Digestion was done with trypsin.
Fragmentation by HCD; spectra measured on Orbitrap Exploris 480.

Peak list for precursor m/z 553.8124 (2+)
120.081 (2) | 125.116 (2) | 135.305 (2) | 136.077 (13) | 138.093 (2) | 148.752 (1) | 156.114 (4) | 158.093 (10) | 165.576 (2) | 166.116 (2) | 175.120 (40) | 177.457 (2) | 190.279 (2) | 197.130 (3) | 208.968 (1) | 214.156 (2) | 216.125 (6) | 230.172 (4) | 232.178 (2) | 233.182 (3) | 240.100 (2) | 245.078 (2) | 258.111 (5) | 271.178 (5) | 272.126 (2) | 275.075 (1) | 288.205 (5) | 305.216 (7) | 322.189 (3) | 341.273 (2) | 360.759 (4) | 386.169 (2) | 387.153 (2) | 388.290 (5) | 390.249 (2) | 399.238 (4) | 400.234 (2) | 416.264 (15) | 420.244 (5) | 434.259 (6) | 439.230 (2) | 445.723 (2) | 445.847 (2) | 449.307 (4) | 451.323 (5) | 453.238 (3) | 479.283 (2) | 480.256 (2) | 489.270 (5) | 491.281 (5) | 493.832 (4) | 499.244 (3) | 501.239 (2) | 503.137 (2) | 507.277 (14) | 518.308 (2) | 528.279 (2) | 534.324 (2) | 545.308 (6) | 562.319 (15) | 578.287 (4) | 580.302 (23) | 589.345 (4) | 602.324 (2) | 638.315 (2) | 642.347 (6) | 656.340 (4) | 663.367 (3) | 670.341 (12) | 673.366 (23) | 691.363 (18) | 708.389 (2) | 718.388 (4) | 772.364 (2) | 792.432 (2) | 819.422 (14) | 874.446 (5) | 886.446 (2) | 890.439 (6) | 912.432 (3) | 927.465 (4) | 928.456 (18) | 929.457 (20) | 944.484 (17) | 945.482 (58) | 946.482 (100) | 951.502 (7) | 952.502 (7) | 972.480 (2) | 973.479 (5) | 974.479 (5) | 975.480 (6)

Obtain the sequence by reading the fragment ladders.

Neutral precursor mass: 1105.610 Da, from m/z 553.8124 at charge 2+.

y series, read from the C-terminus, starting from water plus a proton (19.018):
y1 175.120: +156.102 = R
y2 288.205: +113.085 = L/I
y3 416.264: +128.059 = Q
y4 545.308: +129.044 = E
y(n) 673.366: +128.058 = a gap that could be Q, or A + G
Between the last y ion and the whole peptide (MH+): 433.25 = E with the terminal +304.21

b fragments, read from the N-terminus, starting with one proton (1.007):
b1 434.259: +433.252 = E with the terminal +304.21
b2 491.281: +57.022 = G
b3 562.319: +71.038 = A
b4 691.363: +129.044 = E
b5 819.422: +128.059 = Q
Subtract the last b ion from the whole peptide (MH+, less water): 269.18 = a gap that could be L/I + R

The spectrum matches [TMTpro]-EGAEQLR, whose calculated mass is 1105.605 Da. The mass differences alone cannot distinguish L from I.

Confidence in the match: 99%
Annotated peaks: 175.120 [y1], 288.205 [y2], 416.264 [y3], 545.308 [y4], 673.366 [y6], 434.259 [b1], 491.281 [b2], 562.319 [b3], 691.363 [b4], 819.422 [b5], 158.093 [y1-NH3], 271.178 [y2-NH3], 399.238 [y3-NH3], 528.279 [y4-NH3], 656.340 [y6-NH3], 534.324 [a3], 663.367 [a4], 240.100 [GAE-H2O internal], 258.111 [GAE internal], 386.169 [GAEQ internal], 305.216 [intact tag]